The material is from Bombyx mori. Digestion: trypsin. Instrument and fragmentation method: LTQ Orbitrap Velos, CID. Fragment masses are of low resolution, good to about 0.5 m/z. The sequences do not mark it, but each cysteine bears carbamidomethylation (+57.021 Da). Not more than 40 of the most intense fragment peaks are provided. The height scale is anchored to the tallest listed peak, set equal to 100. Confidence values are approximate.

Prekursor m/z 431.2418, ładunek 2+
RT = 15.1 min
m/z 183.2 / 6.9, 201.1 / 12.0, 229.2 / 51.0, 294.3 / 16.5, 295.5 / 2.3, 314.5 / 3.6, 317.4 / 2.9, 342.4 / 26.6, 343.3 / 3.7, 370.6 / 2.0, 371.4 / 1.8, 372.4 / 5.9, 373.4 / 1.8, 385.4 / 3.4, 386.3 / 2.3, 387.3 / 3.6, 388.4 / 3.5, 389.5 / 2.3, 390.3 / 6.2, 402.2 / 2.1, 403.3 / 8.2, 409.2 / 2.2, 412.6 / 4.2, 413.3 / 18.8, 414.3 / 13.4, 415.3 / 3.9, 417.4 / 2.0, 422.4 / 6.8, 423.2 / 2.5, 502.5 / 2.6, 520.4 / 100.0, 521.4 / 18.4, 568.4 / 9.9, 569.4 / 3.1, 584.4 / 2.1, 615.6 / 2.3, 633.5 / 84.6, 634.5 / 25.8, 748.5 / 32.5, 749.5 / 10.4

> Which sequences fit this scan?
IDIPEFK (firm)

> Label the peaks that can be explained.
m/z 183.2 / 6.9 [n/a], 201.1 / 12.0 [a2], 229.2 / 51.0 [b2], 294.3 / 16.5 [y2], 295.5 / 2.3 [n/a], 314.5 / 3.6 [n/a], 317.4 / 2.9 [y5^2+], 342.4 / 26.6 [b3], 343.3 / 3.7 [n/a], 370.6 / 2.0 [n/a], 371.4 / 1.8 [n/a], 372.4 / 5.9 [n/a], 373.4 / 1.8 [n/a], 385.4 / 3.4 [n/a], 386.3 / 2.3 [n/a], 387.3 / 3.6 [n/a], 388.4 / 3.5 [n/a], 389.5 / 2.3 [n/a], 390.3 / 6.2 [n/a], 402.2 / 2.1 [n/a], 403.3 / 8.2 [n/a], 409.2 / 2.2 [n/a], 412.6 / 4.2 [n/a], 413.3 / 18.8 [n/a], 414.3 / 13.4 [n/a], 415.3 / 3.9 [n/a], 417.4 / 2.0 [n/a], 422.4 / 6.8 [n/a], 423.2 / 2.5 [n/a], 502.5 / 2.6 [n/a], 520.4 / 100.0 [y4], 521.4 / 18.4 [y4 M+1], 568.4 / 9.9 [b5], 569.4 / 3.1 [b5 M+1], 584.4 / 2.1 [n/a], 615.6 / 2.3 [n/a], 633.5 / 84.6 [y5], 634.5 / 25.8 [y5 M+1], 748.5 / 32.5 [y6], 749.5 / 10.4 [y6 M+1]